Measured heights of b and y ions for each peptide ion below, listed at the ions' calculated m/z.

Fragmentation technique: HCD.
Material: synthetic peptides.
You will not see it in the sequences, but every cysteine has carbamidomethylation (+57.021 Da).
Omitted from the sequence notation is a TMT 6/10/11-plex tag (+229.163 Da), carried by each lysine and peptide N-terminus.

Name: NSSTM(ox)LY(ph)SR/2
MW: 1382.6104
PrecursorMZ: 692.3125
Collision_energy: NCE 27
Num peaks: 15
175.119 86 y(1)
262.151 26 y(2)
344.213 100 b(1)
431.245 56 b(2)
505.181 25 y(3)
518.277 48 b(3)
618.265 27 y(4)
619.325 32 b(4)
766.360 47 b(5)
866.348 29 y(6)
879.444 38 b(6)
953.380 26 y(7)
1040.412 20 y(8)
1122.474 25 b(7)
1209.506 22 b(8)

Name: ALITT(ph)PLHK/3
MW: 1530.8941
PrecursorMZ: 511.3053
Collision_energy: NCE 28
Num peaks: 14
257.171 92 y(2)^2
301.207 2 b(1)
313.713 6 y(3)^2
362.239 100 y(4)^2
376.276 47 y(1)
414.291 11 b(2)
503.270 4 y(6)^2
513.335 58 y(2)
527.375 18 b(3)
578.820 7 b(8)^2
626.419 10 y(3)
628.423 12 b(4)
723.471 8 y(4)
1019.574 9 b(7)

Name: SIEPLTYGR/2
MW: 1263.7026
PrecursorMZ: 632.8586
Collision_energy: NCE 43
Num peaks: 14
175.119 40 y(1)
232.140 10 y(2)
317.202 52 b(1)
395.204 11 y(3)
430.286 36 b(2)
496.251 9 y(4)
559.329 100 b(3)
609.336 3 y(5)
656.382 14 b(4)
706.388 59 y(6)
769.466 17 b(5)
835.431 6 y(7)
870.513 6 b(6)
948.515 5 y(8)

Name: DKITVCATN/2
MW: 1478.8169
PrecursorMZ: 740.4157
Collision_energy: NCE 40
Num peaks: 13
133.061 18 y(1)
234.108 12 y(2)
345.197 39 b(1)
458.797 100 b(4)^2
508.331 40 b(5)^2
588.347 59 b(6)^2
623.865 16 b(7)^2
674.389 3 b(8)^2
702.455 13 b(2)
815.539 10 b(3)
916.587 10 b(4)
1015.655 4 b(5)
1175.686 2 b(6)

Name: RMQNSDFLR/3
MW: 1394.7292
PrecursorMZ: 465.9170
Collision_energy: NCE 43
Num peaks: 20
175.119 67 y(1)
193.639 15 b(1)^2
259.160 2 b(2)^2
288.203 14 y(2)
323.189 4 b(3)^2
380.210 7 b(4)^2
386.271 3 b(1)
423.726 6 b(5)^2
435.271 42 y(3)
481.240 100 b(6)^2
517.312 11 b(2)
550.298 8 y(4)
554.774 4 b(7)^2
611.316 2 b(8)^2
637.330 7 y(5)
645.370 1 b(3)
751.373 4 y(6)
879.432 1 y(7)
961.472 6 b(6)
1010.472 2 y(8)

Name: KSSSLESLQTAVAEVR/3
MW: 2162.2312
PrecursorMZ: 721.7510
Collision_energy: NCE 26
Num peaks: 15
274.187 60 y(2)
481.308 20 b(5)^2
545.829 80 b(6)^2
589.345 60 b(7)^2
644.373 40 y(6)
645.887 80 b(8)^2
709.916 100 b(9)^2
745.420 60 y(7)
760.440 40 b(10)^2
795.959 40 b(11)^2
845.493 40 b(12)^2
873.479 60 y(8)
881.012 20 b(13)^2
945.533 80 b(14)^2
1073.595 20 y(10)